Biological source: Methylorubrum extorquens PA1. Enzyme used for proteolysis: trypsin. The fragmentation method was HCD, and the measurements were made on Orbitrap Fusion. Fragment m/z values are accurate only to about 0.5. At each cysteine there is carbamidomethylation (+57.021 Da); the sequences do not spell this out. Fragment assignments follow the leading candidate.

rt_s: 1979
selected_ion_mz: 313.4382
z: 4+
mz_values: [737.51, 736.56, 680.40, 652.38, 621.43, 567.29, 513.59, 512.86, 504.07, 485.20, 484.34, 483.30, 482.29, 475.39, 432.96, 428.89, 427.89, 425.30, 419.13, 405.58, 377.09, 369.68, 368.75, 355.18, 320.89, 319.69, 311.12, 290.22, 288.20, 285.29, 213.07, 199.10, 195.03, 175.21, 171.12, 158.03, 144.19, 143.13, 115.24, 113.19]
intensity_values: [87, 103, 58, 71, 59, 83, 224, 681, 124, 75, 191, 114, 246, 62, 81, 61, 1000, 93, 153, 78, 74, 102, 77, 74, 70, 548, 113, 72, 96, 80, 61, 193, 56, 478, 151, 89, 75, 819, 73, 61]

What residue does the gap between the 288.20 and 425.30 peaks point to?
The gap equals 137.10 and corresponds to histidine (H), which has a residue mass of 137.06.

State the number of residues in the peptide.
11 residues long.

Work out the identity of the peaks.
427.89 (y7++) | 512.86 (y9++) | 319.69 (y5++) | 175.21 (y1+) | 482.29 (y4+ or b9++) | 199.10 (a2+ or b4++) | 484.34 (y8++) | 288.20 (y2+) | 425.30 (y3+) | 158.03 (y1-NH3+) | 475.39 (y8-H2O++) | 621.43 (y5-NH3+)

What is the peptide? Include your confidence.
LLGLTDRGHLR [99%]